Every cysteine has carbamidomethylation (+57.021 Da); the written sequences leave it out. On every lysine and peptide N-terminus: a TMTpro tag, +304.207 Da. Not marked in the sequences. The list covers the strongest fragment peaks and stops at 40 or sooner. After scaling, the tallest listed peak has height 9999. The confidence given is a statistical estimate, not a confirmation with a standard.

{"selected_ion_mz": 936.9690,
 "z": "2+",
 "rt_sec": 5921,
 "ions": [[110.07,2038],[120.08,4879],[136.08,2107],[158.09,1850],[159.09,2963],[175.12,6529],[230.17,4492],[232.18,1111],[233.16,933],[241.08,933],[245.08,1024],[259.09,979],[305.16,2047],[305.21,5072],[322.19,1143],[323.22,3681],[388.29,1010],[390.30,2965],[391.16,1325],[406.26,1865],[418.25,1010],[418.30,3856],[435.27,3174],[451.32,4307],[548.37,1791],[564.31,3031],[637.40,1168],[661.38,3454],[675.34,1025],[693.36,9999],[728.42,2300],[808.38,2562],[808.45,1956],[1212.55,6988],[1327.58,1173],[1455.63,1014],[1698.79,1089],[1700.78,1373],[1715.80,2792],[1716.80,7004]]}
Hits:
1) IQDFQEDEELFR - 99%
Molecular formula: C77[13C]7H126N18[15N]2O28
Calculated mass: 1871.9226 Da
Matched intensity: 62%
Taxon: Mus musculus
Residues whose order the peaks leave open: Q5-E6
Annotated peaks: 120.08 is immonium F; 158.09 is y1-NH3; 175.12 is y1; 241.08 is internal EE-H2O; 245.08 is internal ED; 259.09 is internal EE; 305.16 is y2-NH3; 305.21 is intact tag; 322.19 is y2; 390.30 is a1; 391.16 is internal QDF; 418.25 is y3-NH3; 418.30 is b1; 435.27 is y3; 564.31 is y4; 661.38 is b3; 675.34 is y5-H2O; 693.36 is y5; 808.38 is y6; 808.45 is b4; 1212.55 is y9; 1327.58 is y10; 1455.63 is y11

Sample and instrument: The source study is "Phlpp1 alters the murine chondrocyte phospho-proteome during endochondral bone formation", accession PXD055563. Sample origin: Mus musculus. Recorded for this sample: material: chondrocytes; extract: total protein (unenriched); fraction: 01. Digestion protease: trypsin. Source instrument: Orbitrap Fusion Lumos.